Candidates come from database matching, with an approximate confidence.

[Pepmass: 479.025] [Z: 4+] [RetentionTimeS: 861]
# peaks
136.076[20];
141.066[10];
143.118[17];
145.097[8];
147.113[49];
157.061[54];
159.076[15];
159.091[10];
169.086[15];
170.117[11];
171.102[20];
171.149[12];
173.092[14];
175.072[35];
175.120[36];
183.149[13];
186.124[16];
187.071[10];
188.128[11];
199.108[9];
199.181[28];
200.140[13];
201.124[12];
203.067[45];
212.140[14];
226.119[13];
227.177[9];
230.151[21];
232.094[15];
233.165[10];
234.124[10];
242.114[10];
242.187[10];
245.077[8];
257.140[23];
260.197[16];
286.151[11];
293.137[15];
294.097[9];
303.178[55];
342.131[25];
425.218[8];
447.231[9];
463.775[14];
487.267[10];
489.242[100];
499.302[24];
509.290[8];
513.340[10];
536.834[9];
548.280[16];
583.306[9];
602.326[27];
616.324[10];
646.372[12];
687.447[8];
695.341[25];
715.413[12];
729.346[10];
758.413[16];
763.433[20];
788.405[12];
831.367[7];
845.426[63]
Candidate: GTTKPEDLKQQGKELLK (prob. 90%)
Explained intensity: 14%
Backbone bonds with an ion: 6 of 16
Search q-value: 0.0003
Protein: AsmA domain-containing protein (NITMOv2_0201, A0A0K2G6P0)
Location: 528-544
Assignments: 141.066: b2-H2O; 147.113: y1; 159.076: b2; 242.114: b3-H2O; 242.187: y2-H2O; 260.197: y2; 463.775: y8-NH3++; 509.290: y13+++; 687.447: y6; 729.346: b7; 763.433: y13++

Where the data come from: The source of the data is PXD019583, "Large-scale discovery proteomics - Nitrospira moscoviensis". The sample originates from Nitrospira moscoviensis. Proteolysis was carried out with trypsin. The instrument in this experiment was Q Exactive.